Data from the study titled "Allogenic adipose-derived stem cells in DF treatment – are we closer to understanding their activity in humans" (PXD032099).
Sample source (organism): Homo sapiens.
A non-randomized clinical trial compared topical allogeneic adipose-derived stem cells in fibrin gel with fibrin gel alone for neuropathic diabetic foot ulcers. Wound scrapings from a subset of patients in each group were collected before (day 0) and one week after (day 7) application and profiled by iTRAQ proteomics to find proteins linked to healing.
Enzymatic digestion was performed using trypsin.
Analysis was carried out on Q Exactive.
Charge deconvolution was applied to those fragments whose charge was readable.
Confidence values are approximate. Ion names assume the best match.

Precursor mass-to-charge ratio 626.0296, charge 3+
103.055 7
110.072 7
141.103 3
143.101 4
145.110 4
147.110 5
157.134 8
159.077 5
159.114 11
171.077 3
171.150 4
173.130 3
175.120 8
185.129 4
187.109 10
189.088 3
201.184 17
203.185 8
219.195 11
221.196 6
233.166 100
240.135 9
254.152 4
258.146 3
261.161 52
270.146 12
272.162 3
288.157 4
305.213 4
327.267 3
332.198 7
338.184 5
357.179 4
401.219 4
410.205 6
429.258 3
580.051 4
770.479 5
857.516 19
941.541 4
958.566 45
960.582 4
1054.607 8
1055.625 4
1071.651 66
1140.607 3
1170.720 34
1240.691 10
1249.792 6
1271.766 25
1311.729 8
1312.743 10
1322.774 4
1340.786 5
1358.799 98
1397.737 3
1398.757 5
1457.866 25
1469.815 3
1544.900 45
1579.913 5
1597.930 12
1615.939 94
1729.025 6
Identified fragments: 175.120 y(1) +R, 338.184 y(2) +Y, 770.479 y(3) +K(+304.21), 857.516 y(4) +S, 429.258 y(4)^2, 958.566 y(5) +T, 1071.651 y(6) +L, 1170.720 y(7) +V, 1271.766 y(8) +T, 1358.799 y(9) +S, 1457.866 y(10) +V, 1544.900 y(11) +S, 1615.939 y(12) +A, 1729.025 y(13) +L, 261.161 b(2) +FL, 332.198 b(3) +A, 941.541 y(5)-NH3, 1340.786 y(9)-H2O, 1597.930 y(12)-H2O, 401.219 b(4)-H2O, 233.166 a(2), 157.134 int. LA-CO, 159.077 int. AS, 159.114 int. SV-CO, 171.077 int. ST-H2O, 185.129 int. LA, 187.109 int. SV, 189.088 int. ST, 240.135 int. ASV-H2O, 254.152 int. LAS-H2O, 258.146 int. ASV, 270.146 int. VST-H2O, 272.162 int. LAS, 288.157 int. VST, 305.213 tag ion
Candidates, best first:
* FLASVSTVLTSK(+304.21)YR [firm, 99%]
PTMs: an iTRAQ 8-plex tag on K12; Formula: C79[13C]7H142N21[15N]O24; Precursor error: -5.5 ppm; Backbone bonds with an ion: 13 of 13; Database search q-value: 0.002; Source protein: Hemoglobin subunit alpha (HBA1, P69905); Location: 129-142; Observed mass: 1875.067 Da